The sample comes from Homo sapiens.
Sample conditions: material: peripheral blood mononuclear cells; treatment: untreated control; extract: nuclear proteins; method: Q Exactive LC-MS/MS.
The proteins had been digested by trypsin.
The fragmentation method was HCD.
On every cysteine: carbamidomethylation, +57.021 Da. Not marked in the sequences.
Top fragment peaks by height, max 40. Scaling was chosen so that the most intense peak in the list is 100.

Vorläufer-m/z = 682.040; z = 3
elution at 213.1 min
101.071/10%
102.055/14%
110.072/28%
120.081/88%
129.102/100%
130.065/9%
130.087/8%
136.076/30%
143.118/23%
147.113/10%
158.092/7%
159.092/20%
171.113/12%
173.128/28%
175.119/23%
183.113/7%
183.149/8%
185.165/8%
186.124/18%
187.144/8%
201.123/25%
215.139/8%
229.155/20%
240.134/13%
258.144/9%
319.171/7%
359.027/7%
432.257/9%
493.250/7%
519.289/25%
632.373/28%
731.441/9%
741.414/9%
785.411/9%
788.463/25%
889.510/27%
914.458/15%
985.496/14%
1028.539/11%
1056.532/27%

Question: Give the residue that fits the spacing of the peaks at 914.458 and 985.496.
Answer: Peak-to-peak difference 71.038; matches alanine (A), residue mass 71.037.

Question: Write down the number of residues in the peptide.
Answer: The peptide has 20 residues.

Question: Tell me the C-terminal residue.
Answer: Arginine, i.e. R.

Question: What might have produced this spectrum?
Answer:
1. SLDRALEEAAVTGVLSLSGR (99%)

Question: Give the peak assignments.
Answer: y1 175.119; y3 319.171; y4 432.257; y5 519.289; y6 632.373; y7 731.441; y8 788.463; y9 889.510; b2 201.123; b7 785.411; b8 914.458; b9 985.496; b9 2+ 493.250; b10 1056.532; y1-NH3 158.092; b2-H2O 183.113; a2 173.128; a10 1028.539; int VTG-H2O 240.134; int VTG 258.144; imm E 102.055

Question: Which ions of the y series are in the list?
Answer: y1, y3, y4, y5, y6, y7, y8 and y9.

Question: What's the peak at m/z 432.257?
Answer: The ion y4 accounts for m/z 432.257: the last 4 residues (LSGR), charge 1+.

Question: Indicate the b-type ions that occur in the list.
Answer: b2, b7, b8, b9 and b10.